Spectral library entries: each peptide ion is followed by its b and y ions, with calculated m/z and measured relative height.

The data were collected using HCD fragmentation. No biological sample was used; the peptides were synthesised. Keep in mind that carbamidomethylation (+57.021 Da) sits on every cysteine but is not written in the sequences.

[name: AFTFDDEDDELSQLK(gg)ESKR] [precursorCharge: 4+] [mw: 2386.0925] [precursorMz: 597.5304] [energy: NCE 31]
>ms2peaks
mz: 175.119, int: 100 y1
mz: 219.113, int: 280 b2
mz: 303.214, int: 20 y2
mz: 320.160, int: 130 b3
mz: 381.217, int: 50 y5^2
mz: 390.246, int: 60 y3
mz: 401.567, int: 30 y9^3
mz: 437.759, int: 90 y6^2
mz: 501.788, int: 90 y7^2
mz: 519.289, int: 180 y4
mz: 521.265, int: 10 y12^3
mz: 545.304, int: 1000 y8^2
mz: 582.256, int: 30 b5
mz: 601.846, int: 720 y9^2
mz: 666.367, int: 300 y10^2
mz: 689.987, int: 40 y16^3
mz: 697.283, int: 40 b6
mz: 723.670, int: 10 y17^3
mz: 723.881, int: 360 y11^2
mz: 761.426, int: 140 y5
mz: 781.394, int: 370 y12^2
mz: 826.325, int: 20 b7
mz: 845.916, int: 110 y13^2
mz: 874.510, int: 120 y6
mz: 903.429, int: 230 y14^2
mz: 941.352, int: 20 b8
mz: 960.943, int: 560 y15^2
mz: 1002.569, int: 40 y7
mz: 1034.477, int: 60 y16^2
mz: 1056.379, int: 20 b9
mz: 1089.601, int: 70 y8
mz: 1185.422, int: 20 b10
mz: 1202.685, int: 10 y9

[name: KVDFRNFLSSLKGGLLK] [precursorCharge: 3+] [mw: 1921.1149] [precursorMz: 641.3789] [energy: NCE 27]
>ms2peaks
mz: 147.113, int: 495 y1
mz: 228.171, int: 82 b2
mz: 260.197, int: 196 y2
mz: 308.213, int: 31 y6^2
mz: 343.198, int: 258 b3
mz: 408.271, int: 93 y8^2
mz: 451.787, int: 186 y9^2
mz: 454.243, int: 82 b7^2
mz: 487.324, int: 247 y5
mz: 508.329, int: 31 y10^2
mz: 510.785, int: 525 b8^2
mz: 554.301, int: 144 b9^2
mz: 597.817, int: 82 b10^2
mz: 615.419, int: 227 y6
mz: 654.359, int: 216 b11^2
mz: 718.406, int: 206 b12^2
mz: 728.503, int: 93 y7
mz: 775.428, int: 41 b14^2
mz: 790.470, int: 598 y14^2
mz: 815.535, int: 134 y8
mz: 831.970, int: 237 b15^2
mz: 847.983, int: 1000 y15^2
mz: 888.512, int: 835 b16^2
mz: 897.517, int: 959 y16^2
mz: 902.567, int: 412 y9
mz: 907.478, int: 41 b7
mz: 1020.562, int: 52 b8
mz: 1307.711, int: 31 b11

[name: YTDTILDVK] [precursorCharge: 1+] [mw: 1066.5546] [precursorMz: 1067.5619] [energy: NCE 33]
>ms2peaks
mz: 147.113, int: 190 y1
mz: 246.181, int: 620 y2
mz: 265.118, int: 280 b2
mz: 361.208, int: 470 y3
mz: 380.145, int: 330 b3
mz: 474.292, int: 800 y4
mz: 481.193, int: 1000 b4
mz: 587.376, int: 190 y5
mz: 594.277, int: 420 b5
mz: 688.424, int: 270 y6
mz: 707.361, int: 130 b6
mz: 803.451, int: 120 y7
mz: 822.388, int: 320 b7
mz: 904.499, int: 40 y8
mz: 921.456, int: 50 b8